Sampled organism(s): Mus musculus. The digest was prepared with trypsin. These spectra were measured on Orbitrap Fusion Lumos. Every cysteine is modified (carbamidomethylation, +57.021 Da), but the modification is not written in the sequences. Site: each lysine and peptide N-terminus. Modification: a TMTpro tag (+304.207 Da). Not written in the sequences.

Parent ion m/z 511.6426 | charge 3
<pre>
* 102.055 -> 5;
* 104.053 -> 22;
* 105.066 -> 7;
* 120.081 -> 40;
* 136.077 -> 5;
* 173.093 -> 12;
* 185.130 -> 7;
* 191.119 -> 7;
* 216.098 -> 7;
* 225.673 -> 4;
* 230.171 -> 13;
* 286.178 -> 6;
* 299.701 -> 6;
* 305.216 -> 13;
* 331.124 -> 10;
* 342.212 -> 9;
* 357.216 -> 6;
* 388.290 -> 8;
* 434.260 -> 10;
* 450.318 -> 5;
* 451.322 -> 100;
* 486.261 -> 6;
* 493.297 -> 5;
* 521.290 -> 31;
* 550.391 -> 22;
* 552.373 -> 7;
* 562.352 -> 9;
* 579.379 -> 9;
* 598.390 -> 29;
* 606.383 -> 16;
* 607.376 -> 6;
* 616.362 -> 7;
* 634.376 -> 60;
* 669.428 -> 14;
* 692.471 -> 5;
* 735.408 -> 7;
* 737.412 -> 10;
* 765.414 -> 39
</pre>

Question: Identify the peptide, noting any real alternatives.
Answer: ESIMVAFK
Assignment confidence: secure, 99%
Competing matches: nothing close

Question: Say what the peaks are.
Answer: 102.055 immonium E | 104.053 immonium M | 120.081 immonium F | 299.701 y2^2+ | 305.216 cleaved tag | 434.260 b1 | 451.322 y1 | 493.297 a2 | 521.290 b2 | 598.390 y2 | 606.383 a3 | 616.362 b3-H2O | 634.376 b3 | 669.428 y3 | 765.414 b4